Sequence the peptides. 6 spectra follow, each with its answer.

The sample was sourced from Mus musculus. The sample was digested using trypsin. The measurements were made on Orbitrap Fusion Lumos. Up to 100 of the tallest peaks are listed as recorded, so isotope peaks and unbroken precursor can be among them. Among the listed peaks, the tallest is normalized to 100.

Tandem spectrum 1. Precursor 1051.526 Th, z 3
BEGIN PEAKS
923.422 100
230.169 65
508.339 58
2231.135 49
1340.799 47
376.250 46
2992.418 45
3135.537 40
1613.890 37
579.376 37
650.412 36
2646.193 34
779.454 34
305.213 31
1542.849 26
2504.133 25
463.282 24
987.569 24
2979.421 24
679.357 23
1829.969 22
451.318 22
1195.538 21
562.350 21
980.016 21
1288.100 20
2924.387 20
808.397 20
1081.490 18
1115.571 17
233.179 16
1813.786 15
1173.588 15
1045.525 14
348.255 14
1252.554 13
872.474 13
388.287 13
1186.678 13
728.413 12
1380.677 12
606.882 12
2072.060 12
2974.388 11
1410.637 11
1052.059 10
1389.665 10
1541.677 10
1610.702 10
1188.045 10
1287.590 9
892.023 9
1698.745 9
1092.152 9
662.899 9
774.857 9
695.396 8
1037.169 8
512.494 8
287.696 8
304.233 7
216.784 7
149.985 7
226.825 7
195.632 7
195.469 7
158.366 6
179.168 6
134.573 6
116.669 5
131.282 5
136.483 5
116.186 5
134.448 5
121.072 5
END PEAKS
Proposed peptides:
1. [+304.2071]-ASSEEDGTNGASEASDEK[+304.2071]EAAGK[+304.2071] [firm]
Modifications: a TMTpro tag on the N-terminus, a TMTpro tag on K18 and a TMTpro tag on K23
Formula: C110[13C]21H213N29[15N]6O53
Taxon: Mus musculus
Observed mass: 3151.556 Da
Fragment assignments: b6 = 923.422; y2 = 508.339; y7 = 1340.799; b1 = 376.250; y10 = 1613.890; y3 = 579.376; y4 = 650.412; y5 = 779.454; whole tag = 305.213; y9 = 1542.849; b2 = 463.282; b4 = 679.357; y12 = 1829.969; y1 = 451.318; b9 = 1195.538; y3-NH3 = 562.350; b20^2 13C = 1288.100; b5 = 808.397; b8 = 1081.490; y17^2 = 1115.571; parent-H2O^3 = 1045.525; a1 = 348.255; b10 = 1252.554; y8^2 = 728.413; y15 = 2072.060; b14 = 1610.702; b20^2 = 1287.590

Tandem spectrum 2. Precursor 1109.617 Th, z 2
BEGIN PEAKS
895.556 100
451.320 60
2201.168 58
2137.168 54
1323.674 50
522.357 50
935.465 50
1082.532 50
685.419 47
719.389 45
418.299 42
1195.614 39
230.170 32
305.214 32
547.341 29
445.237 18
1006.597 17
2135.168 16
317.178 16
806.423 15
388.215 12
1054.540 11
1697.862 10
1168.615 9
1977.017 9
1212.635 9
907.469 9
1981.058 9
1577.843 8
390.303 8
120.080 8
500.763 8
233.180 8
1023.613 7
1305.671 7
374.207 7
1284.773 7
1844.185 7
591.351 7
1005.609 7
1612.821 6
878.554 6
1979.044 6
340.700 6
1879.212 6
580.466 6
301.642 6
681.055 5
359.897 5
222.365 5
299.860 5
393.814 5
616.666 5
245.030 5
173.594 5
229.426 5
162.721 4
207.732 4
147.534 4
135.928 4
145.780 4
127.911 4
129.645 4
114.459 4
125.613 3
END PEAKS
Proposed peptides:
1. [+304.2071]-LEGDSEFLQPLYAK[+304.2071] [firm]
Modifications: a TMTpro tag on the N-terminus and a TMTpro tag on K14
Formula: C90[13C]14H162N18[15N]4O30
Taxon: Mus musculus
Observed mass: 2217.219 Da
Fragment assignments: y5 = 895.556; y1 = 451.320; b9 = 1323.674; y2 = 522.357; b6 = 935.465; b7 = 1082.532; y3 = 685.419; b4 = 719.389; b1 = 418.299; b8 = 1195.614; whole tag = 305.214; b2 = 547.341; y6-NH3 = 1006.597; b5 = 806.423; a7 = 1054.540; a6 = 907.469; a1 = 390.303; immonium F = 120.080; y6 = 1023.613; b9-H2O = 1305.671; PLY internal = 374.207

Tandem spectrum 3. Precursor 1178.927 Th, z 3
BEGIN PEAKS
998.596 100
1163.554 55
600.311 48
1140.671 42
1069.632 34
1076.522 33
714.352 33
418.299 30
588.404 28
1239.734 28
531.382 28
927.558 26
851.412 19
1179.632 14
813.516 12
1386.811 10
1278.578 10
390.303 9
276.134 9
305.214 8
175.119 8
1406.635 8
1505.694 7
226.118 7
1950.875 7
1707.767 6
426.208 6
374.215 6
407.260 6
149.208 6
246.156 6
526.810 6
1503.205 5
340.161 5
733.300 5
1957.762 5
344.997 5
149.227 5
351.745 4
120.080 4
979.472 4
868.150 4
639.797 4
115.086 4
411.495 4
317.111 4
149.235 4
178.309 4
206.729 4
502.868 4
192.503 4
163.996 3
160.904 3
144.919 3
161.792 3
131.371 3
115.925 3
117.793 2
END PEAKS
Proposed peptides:
1. [+304.2071]-LLGPQNAAAVFQAQNSDVQDSPQHNPEQAR [firm]
Modifications: a TMTpro tag on the N-terminus
Formula: C144[13C]7H237N45[15N]2O51
Taxon: Mus musculus
Observed mass: 3533.759 Da
Fragment assignments: b7 = 998.596; y10 = 1163.554; y5 = 600.311; b9 = 1140.671; b8 = 1069.632; y9 = 1076.522; y6 = 714.352; b1 = 418.299; b3 = 588.404; b10 = 1239.734; b2 = 531.382; b6 = 927.558; y7 = 851.412; b5 = 813.516; b11 = 1386.811; y11 = 1278.578; a1 = 390.303; FQ internal = 276.134; whole tag = 305.214; y1 = 175.119; y12 = 1406.635; PQ internal = 226.118; y15 = 1707.767; y7^2 = 426.208; y3 = 374.215; y2 = 246.156; PQN internal = 340.161; immonium F = 120.080; y8 = 979.472; y11^2 = 639.797; NSD internal = 317.111

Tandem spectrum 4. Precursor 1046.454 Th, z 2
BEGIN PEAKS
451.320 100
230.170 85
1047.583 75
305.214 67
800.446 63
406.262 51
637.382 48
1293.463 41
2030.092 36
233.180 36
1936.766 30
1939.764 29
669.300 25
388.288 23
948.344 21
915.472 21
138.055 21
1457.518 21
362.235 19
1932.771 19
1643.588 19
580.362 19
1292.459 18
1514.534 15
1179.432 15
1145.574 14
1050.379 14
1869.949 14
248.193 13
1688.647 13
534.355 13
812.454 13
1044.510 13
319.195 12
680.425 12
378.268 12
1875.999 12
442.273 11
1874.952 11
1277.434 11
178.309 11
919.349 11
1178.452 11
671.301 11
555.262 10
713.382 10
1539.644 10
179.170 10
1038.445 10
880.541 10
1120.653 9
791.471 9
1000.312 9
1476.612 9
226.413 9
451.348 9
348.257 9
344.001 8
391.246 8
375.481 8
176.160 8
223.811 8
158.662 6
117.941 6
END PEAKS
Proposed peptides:
1. [+304.2071]-TC[+45.9877]NC[+45.9877]ETEDYGEK[+304.2071] [good]
Taxon: Mus musculus
Observed mass: 2090.893 Da
Fragment assignments: y1 = 451.320; whole tag = 305.214; y4 = 800.446; b1 = 406.262; y3 = 637.382; b3 = 669.300; y5 = 915.472; y2 = 580.362; b8 = 1292.459; y7 = 1145.574; y6 = 1044.510; a1 = 378.268; b2 = 555.262

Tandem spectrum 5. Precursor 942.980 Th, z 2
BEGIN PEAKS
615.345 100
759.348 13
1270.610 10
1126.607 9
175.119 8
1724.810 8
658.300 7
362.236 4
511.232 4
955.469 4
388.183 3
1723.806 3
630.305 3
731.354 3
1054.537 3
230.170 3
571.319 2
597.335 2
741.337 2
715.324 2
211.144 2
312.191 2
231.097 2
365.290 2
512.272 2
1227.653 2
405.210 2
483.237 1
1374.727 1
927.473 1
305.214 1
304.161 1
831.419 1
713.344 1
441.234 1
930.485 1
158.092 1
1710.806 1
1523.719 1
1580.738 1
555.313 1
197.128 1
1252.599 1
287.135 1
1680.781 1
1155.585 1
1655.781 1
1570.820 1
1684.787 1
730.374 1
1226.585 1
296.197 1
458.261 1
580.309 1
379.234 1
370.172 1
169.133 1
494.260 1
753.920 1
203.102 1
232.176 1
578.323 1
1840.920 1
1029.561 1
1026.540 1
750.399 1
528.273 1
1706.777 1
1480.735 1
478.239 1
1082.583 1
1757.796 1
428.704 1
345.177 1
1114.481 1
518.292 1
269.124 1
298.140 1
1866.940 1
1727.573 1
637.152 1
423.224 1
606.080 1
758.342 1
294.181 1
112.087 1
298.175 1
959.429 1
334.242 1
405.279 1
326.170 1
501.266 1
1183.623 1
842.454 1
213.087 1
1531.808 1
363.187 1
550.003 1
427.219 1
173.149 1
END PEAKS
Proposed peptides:
1. [+304.2071]-GC[+45.9877]FTPVVTDPITER [good]
Observed mass: 1883.945 Da
Fragment assignments: y5 = 615.345; b4 = 759.348; b9 = 1270.610; y10 = 1126.607; y1 = 175.119; b3 = 658.300; b1 = 362.236; b2 = 511.232; b6 = 955.469; y3-NH3 = 388.183; a3 = 630.305; a4 = 731.354; b7 = 1054.537; y5-H2O = 597.335; b4-H2O = 741.337; PI internal = 211.144; PIT internal = 312.191; TE internal = 231.097; PVVTD internal = 512.272; y11 = 1227.653; y3 = 405.210; a2 = 483.237; y12 = 1374.727; a6 = 927.473; whole tag = 305.214; y2 = 304.161; y7 = 831.419; y6-NH3 = 713.344; PITE internal = 441.234; y8 = 930.485; y1-NH3 = 158.092; y13 = 1523.719; PV internal = 197.128; b9-H2O = 1252.599; y2-NH3 = 287.135; b8 = 1155.585; y6 = 730.374; PVV internal = 296.197; PV-CO internal = 169.133; TE-CO internal = 203.102; y9 = 1029.561; a7 = 1026.540; b11 = 1480.735; y4 = 518.292; PIT-H2O internal = 294.181; immonium R-NH3 = 112.087; TPV internal = 298.175; a1 = 334.242; DPI internal = 326.170; y4-NH3 = 501.266; DP internal = 213.087; TDPI internal = 427.219

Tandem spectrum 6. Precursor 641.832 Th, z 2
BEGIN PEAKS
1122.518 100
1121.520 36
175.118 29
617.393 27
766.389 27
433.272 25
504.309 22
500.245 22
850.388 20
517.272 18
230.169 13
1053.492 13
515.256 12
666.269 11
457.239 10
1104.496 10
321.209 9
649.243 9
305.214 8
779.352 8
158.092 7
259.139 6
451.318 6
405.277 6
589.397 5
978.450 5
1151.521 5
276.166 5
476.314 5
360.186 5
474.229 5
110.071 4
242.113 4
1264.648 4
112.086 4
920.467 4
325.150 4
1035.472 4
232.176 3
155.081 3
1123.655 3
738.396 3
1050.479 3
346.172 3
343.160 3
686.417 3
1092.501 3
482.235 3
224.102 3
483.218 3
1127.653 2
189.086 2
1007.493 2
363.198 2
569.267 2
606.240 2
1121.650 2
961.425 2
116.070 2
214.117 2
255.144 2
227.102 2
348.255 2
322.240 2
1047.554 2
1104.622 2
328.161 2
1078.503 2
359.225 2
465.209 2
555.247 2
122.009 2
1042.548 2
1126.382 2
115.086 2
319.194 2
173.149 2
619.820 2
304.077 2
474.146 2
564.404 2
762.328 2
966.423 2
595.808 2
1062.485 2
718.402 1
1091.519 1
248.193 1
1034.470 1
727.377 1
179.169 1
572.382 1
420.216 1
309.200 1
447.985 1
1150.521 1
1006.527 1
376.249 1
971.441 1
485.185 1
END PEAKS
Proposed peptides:
1. [+304.2071]-QALC[+45.9877]PGSTR [good]
Taxon: Mus musculus
Observed mass: 1281.649 Da
Fragment assignments: y1 = 175.118; b3 = 617.393; b4 = 766.389; b1 = 433.272; b2 = 504.309; y5-NH3 = 500.245; y8 = 850.388; y5 = 517.272; y6 = 666.269; y6-NH3 = 649.243; whole tag = 305.214; y7 = 779.352; y1-NH3 = 158.092; y5^2 = 259.139; a1 = 405.277; a3 = 589.397; y2 = 276.166; a2 = 476.314; PGS internal = 242.113; immonium R-NH3 = 112.086; b6 = 920.467; PG internal = 155.081; a4 = 738.396; y3-NH3 = 346.172; PGST internal = 343.160; PGS-H2O internal = 224.102; ST internal = 189.086; b7 = 1007.493; y3 = 363.198; C[+45.9877]PG internal = 304.077; y7-NH3 = 762.328; b8-NH3 = 1091.519; y4 = 420.216